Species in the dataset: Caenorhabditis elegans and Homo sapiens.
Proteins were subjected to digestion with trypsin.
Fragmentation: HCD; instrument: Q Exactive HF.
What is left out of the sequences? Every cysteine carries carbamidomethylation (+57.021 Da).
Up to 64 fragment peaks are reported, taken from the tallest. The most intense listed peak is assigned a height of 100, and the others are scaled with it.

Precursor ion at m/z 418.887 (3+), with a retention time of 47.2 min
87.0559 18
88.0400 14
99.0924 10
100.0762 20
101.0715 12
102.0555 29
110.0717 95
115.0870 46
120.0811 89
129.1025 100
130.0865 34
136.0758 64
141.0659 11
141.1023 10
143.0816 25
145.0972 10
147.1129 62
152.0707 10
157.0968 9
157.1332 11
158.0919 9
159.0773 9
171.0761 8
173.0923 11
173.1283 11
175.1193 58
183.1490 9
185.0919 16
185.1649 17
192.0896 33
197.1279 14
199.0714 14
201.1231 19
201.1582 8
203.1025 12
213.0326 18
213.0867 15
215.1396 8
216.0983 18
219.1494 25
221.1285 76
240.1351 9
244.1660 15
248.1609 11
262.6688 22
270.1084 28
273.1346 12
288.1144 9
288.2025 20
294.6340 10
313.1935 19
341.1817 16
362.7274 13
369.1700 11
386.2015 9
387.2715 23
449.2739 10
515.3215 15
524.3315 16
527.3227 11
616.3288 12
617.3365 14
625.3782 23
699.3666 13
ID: NEGTEVTHVLR, probability 99%
PTMs: none | Formula: C52H87N17O19 | Matched intensity: 25% | Bonds covered: 6 of 10 | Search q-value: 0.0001 | Protein: Uncharacterized protein (CELE_F58A6.5, Q20960) | Organism: Caenorhabditis elegans
Ions assigned: 175.1193 = y1; 288.2025 = y2; 387.2715 = y3; 524.3315 = y4; 262.6688 = y4^2+; 625.3782 = y5; 313.1935 = y5^2+; 362.7274 = y6^2+; 158.0919 = y1-17; 87.0559 = a1; 216.0983 = a2; 102.0555 = imm E; 110.0717 = imm H